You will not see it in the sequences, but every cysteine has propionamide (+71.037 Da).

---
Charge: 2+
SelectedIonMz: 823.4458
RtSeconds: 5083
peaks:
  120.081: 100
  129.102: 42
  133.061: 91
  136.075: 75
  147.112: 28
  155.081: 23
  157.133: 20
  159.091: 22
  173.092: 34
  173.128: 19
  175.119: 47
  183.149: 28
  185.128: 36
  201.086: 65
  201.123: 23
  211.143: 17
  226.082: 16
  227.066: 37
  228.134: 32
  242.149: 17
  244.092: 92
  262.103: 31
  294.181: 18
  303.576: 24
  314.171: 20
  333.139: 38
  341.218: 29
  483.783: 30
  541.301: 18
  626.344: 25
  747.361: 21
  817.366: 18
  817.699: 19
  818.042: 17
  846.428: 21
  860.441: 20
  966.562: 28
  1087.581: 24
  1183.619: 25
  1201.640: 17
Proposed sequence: FSPLTSNLINLLAEN, probability 99%
Precursor mass error: +2.9 ppm
Explained intensity: 40%
Cleavages seen: 7 of 14
Cleavage: one end was not made by the enzyme
Order not shown by the fragments: F1-L4, T5-N7, I9-N10
Fragment ions:
mz,ion
133.061,y1
262.103,y2
333.139,y3
1201.640,y11
747.361,b7
860.441,b8
1087.581,b10
244.092,y2-H2O
541.301,y5-H2O
1183.619,b11-NH3
314.171,LAE internal
341.218,NLI internal
120.081,Imm-F

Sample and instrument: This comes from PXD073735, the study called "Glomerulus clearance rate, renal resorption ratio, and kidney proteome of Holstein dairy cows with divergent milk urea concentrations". The sample under study is from Bos taurus. Sample details: strain: German Holstein; material: kidney cortex and medulla; medium: total mixed ration, 15% crude protein. Digested with trypsin. The experiment used Q Exactive HF as its mass spectrometer.